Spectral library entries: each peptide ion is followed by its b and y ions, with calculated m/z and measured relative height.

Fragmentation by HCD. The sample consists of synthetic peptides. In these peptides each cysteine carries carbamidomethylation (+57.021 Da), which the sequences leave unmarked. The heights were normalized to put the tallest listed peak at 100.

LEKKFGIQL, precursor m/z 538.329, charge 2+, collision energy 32
132.102	24	y1
243.134	91	b2
260.160	26	y2
371.229	4	b3
408.753	14	b7 2+
417.266	58	y7 2+
472.782	45	b8 2+
481.787	44	y8 2+
499.324	6	b4
577.334	11	y5
646.392	9	b5
703.414	36	b6
705.429	40	y6
816.498	58	b7
833.524	100	y7
944.556	14	b8
962.567	33	y8

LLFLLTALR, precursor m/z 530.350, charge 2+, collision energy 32
175.119	6	y1
227.175	44	b2
288.203	2	y2
359.240	7	y3
374.244	19	b3
417.266	1	y7 2+
460.288	29	y4
487.328	3	b4
573.372	57	y5
686.456	43	y6
833.524	100	y7
946.608	8	y8

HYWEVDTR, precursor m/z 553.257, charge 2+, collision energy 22
175.119	1	y1
276.167	100	y2
301.130	51	b2
484.727	4	y7 2+
487.209	6	b3
490.262	5	y4
616.251	4	b4
619.305	10	y5
715.320	1	b5
805.384	60	y6
830.347	72	b6
968.447	29	y7